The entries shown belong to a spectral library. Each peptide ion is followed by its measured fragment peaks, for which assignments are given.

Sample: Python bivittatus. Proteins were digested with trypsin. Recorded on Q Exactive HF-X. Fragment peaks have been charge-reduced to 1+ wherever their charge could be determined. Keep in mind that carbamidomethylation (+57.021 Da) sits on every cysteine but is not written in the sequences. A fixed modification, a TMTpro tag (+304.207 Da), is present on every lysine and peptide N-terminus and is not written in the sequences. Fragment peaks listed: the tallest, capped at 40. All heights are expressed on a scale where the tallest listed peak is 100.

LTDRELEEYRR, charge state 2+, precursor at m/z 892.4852
BEGIN PEAKS
112.09:2 = imm R-NH3
116.07:2
157.11:2 = y1-H2O
158.09:2 = y1-NH3
175.12:65 = y1
338.18:3
418.30:2 = b1
494.28:4 = y3
623.33:3 = y4
634.37:11 = b3
813.94:2
874.47:5
874.97:11
919.52:2 = b5
934.46:2
976.48:3 = y7-H2O
994.49:4 = y7
1090.56:3
1133.57:3 = y8-NH3
1150.60:11 = y8
1161.64:6 = b7
1262.69:2 = a8
1290.69:8 = b8
1453.75:3 = b9
1549.82:6
1567.83:31
1591.83:8 = b10-H2O
1609.85:40 = b10
1627.86:52
1679.91:2
1688.89:3
1705.91:18
1707.90:3
1723.93:55
1739.94:4
1741.94:15
1749.91:11
1765.94:95
1767.94:15
1783.96:100 = prec
END PEAKS
Est. probability: 0.99

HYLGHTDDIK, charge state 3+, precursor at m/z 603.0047
BEGIN PEAKS
110.07:100 = imm H
136.08:26 = imm Y
167.09:32 = internal-GH-CO
195.09:18 = internal-GH
230.17:16
233.18:6
305.21:17 = cleaved tag
323.22:11
388.29:7
414.28:15 = a1
442.27:56 = b1
451.32:60 = y1
539.32:19
564.40:36 = y2
577.34:13 = a2
605.34:51 = b2
679.43:23 = y3
690.43:10 = a3
718.42:42 = b3
775.44:70 = b4
794.46:28 = y4
884.51:42 = a5
895.51:34 = y5
912.50:19 = b5
995.54:8 = b6-H2O
1014.55:16 = y6-H2O
1032.57:10 = y6
1071.57:7 = y7-H2O
1089.59:9 = y7
1110.57:6 = b7-H2O
1128.57:11 = b7
1140.73:10
1225.59:16 = b8-H2O
1243.60:39 = b8
1628.85:8
1632.87:14
1645.86:11
1650.88:20
1788.99:19
1806.99:17 = prec
END PEAKS
Est. probability: 0.99

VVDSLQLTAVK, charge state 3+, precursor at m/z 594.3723
BEGIN PEAKS
110.07:4
120.08:5
136.08:5
145.10:4 = internal-TA-CO
173.09:4 = internal-TA
197.13:7 = internal-LT-H2O
215.14:3 = internal-LT
225.12:3
230.17:8
233.18:4
242.15:8 = internal-LQ
268.17:3
305.21:9 = cleaved tag
307.18:3
308.16:4
323.22:3
325.19:12
376.29:4 = a1
388.29:5
404.28:21 = b1
409.75:4
410.25:5
451.32:76 = y1
503.35:15 = b2
550.39:70 = y2
618.38:38 = b3
621.43:34 = y3
677.42:5 = a4
687.40:54 = b4-H2O
705.41:100 = b4
722.47:31 = y4
772.49:10
790.50:12 = a5
800.48:29 = b5-H2O
818.49:51 = b5
835.57:7
946.55:15 = b6
947.56:20
1059.64:4 = b7
1143.67:5
END PEAKS
Est. probability: 0.99

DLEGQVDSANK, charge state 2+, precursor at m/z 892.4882
BEGIN PEAKS
179.17:4
230.17:12
233.18:19
305.21:16 = cleaved tag
388.29:9
420.24:37 = b1
434.26:4
451.32:22 = y1
533.33:12 = b2
565.36:16 = y2
634.37:4 = a3
636.40:9 = y3
662.37:23 = b3
664.31:8
665.31:15
719.39:6 = b4
723.43:33 = y4
764.38:11
781.41:5
819.45:6 = a5
838.46:17 = y5
847.45:24 = b5
864.45:5
946.52:13 = b6
1061.54:30 = b7
1122.61:15 = y8
1148.58:7 = b8
1219.61:6 = b9
1251.65:5 = y9
1333.65:9 = b10
1364.73:9 = y10
1479.76:5
1551.79:5
1605.81:11
1610.82:7
1622.83:57
1627.85:33
1765.95:15
1783.97:100 = prec
1873.04:8
END PEAKS
Est. probability: 0.99

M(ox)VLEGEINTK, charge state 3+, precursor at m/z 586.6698
BEGIN PEAKS
110.07:43
136.08:16
175.12:11
187.07:22 = internal-EG
230.17:24
233.18:15
305.21:35 = cleaved tag
323.22:37
388.25:15
388.29:14
451.32:100 = y1
452.25:49 = b1
487.32:17 = b2-CH4SO
523.32:22 = a2
551.32:97 = b2
552.37:52 = y2
562.35:14
564.40:15
600.40:17 = b3-CH4SO
648.40:23 = y3-H2O
649.38:39 = y3-NH3
664.40:55 = b3
666.41:65 = y3
667.37:18
729.45:17 = b4-CH4SO
786.47:14 = b5-CH4SO
793.44:33 = b4
850.47:12 = b5
851.46:13
896.53:28
915.50:18
916.50:19
979.50:22 = b6
980.50:37
1024.63:12
1095.66:22
1194.73:11
1447.86:14
1597.98:23
1759.13:27
END PEAKS
Est. probability: 0.99